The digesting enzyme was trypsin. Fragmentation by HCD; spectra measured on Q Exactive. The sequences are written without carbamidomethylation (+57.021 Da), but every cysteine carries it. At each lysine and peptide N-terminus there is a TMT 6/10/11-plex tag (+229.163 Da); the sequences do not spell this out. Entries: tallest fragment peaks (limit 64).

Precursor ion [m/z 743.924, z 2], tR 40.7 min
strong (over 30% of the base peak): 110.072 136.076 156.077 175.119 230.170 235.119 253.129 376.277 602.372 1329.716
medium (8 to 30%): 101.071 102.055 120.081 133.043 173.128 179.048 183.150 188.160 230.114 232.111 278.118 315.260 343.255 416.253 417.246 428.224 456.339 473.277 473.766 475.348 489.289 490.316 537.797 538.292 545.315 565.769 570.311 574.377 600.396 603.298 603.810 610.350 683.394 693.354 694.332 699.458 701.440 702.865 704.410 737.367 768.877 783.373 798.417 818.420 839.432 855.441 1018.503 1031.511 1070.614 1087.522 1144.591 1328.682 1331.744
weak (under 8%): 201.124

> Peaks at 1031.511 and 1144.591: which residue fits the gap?
That is a gap of 113.080, so it matches leucine or isoleucine (L/I) (residue mass 113.084).

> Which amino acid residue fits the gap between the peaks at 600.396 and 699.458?
A difference of 99.062 is observed; it matches valine (V), residue mass 99.068.

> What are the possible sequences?
LLGSVQQDLER
Match confidence: high, 99%
Next best: n/a

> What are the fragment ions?
  101.071 imm. Q
  102.055 imm. E
  175.119 y1
  230.170 intact tag
  315.260 a1
  343.255 b1
  417.246 y3
  456.339 b2
  600.396 b4
  699.458 b5
  1031.511 y9
  1070.614 b8
  1144.591 y10

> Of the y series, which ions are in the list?
y1, y3, y9 and y10.